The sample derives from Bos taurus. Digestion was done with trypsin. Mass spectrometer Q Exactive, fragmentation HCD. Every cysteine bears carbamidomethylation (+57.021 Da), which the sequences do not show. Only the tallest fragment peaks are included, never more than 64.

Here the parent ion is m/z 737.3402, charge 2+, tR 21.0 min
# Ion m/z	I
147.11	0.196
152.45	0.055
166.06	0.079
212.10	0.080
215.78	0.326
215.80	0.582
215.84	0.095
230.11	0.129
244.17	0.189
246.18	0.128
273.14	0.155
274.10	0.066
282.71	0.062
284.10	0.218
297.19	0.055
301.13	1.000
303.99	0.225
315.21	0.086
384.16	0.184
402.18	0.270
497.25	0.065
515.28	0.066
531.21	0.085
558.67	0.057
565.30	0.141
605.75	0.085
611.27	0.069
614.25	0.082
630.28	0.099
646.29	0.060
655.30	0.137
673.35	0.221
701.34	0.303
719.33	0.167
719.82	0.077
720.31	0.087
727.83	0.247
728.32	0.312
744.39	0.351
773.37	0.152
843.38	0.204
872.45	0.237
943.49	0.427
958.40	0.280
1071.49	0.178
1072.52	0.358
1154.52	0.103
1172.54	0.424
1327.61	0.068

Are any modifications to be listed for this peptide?
No, nothing to report.

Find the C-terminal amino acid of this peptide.
Lysine, i.e. K.

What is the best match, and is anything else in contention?
GDTQEAQASAAEAPK
Confidence: fairly confident

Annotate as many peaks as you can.
y10 at 943.49; y11 at 1072.52; y8 at 744.39; y9 at 872.45; y7 at 673.35; y1 at 147.11; y2 at 244.17; internal ASA at 230.11; y3 at 315.21; b5 at 531.21; internal ASA-H2O at 212.10; y5 at 515.28; b3 at 274.10; y3-H2O at 297.19

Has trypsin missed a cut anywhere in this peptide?
No, none.

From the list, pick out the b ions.
b3 and b5.

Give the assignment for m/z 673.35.
The signal at m/z 673.35 is annotated y7: the last 7 residues (SAAEAPK), charge 1+.

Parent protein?
MAGE domain-containing protein (LOC782159, A0AAA9SKM4), residues 20 to 34 (other genes whose proteins hold it: 1).